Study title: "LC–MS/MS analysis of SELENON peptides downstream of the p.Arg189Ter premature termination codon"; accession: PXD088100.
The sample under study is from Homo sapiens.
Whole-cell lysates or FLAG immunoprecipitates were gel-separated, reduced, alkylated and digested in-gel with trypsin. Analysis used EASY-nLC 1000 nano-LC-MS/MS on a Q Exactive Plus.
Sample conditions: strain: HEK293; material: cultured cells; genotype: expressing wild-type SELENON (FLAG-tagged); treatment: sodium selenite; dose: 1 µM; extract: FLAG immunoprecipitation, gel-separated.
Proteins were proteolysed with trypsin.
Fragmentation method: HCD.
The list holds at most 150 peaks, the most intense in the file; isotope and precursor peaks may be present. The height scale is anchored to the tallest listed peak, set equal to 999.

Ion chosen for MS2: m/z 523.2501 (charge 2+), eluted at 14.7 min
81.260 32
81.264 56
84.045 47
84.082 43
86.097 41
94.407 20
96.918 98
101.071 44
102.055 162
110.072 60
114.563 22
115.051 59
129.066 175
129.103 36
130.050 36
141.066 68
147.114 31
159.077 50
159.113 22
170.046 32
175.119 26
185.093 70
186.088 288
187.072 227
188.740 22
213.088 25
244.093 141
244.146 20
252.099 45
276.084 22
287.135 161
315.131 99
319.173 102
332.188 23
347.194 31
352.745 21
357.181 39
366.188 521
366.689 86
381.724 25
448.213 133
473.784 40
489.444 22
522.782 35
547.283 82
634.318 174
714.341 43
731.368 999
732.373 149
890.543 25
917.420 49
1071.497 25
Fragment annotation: 147.114 -> y1; 731.368 -> y6; 366.188 -> y6 2+; 186.088 -> b2; 315.131 -> b3; 129.103 -> y1-H2O; 714.341 -> y6-NH3; 357.181 -> y6-H2O 2+; 101.071 -> a1; 287.135 -> a3; 159.077 -> internal-GE-CO; 185.093 -> internal-DP-CO; 187.072 -> internal-GE; 213.088 -> internal-DP; 84.045 -> imm. E-H2O; 84.082 -> imm. K-NH3; 102.055 -> imm. E; 366.689 -> y6 2+ 13C; 732.373 -> y6 13C
Candidate: QGESDPERK [0.85]
Modifications: none
Theoretical neutral mass: 1044.4836 Da
Precursor error: +2.0 ppm
Order not shown by the fragments: Q1-G2, S4-R8